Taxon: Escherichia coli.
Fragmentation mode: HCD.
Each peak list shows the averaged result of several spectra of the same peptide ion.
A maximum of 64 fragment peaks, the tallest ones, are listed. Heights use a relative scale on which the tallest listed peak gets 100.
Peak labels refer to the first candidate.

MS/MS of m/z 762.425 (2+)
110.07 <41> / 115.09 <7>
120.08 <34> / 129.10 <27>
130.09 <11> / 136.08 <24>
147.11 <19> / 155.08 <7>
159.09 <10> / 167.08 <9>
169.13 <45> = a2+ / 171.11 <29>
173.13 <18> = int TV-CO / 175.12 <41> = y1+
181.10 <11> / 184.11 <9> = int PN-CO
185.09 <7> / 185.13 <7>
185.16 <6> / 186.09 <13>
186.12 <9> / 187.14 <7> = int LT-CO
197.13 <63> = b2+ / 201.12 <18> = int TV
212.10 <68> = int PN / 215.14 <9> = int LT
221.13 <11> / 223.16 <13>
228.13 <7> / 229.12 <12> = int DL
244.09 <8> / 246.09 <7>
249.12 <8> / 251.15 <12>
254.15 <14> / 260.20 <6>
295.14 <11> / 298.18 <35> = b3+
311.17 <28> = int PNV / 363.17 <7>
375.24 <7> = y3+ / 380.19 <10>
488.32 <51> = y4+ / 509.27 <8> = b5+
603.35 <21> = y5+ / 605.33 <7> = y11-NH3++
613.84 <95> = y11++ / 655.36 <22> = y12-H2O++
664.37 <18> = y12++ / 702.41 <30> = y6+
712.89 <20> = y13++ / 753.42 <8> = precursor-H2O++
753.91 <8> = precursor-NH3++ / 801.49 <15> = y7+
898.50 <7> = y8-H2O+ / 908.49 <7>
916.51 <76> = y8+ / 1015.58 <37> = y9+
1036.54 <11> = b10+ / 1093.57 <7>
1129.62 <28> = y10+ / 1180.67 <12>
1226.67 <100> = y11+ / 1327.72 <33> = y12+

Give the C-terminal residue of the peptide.
R (arginine).

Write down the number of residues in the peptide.
Its length is 14 residues.

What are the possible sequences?
- VPTPNVS[Formyl]VVDLTVR | 0.99

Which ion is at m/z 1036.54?
At m/z 1036.54 the ion is b10+, which denotes the first 10 residues (VPTPNVSVVD), charge 1+.

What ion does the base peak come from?
Ion: y11+. m/z: 1226.67. Corresponds to the last 11 residues (PNVSVVDLTVR), charge 1+.

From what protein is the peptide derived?
Glyceraldehyde-3-phosphate dehydrogenase A (gapA, P0A9B2), residues 233 to 246.

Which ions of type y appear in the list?
y1, y3, y4, y5, y6, y7, y8, y9, y10, y11, y12 and y13.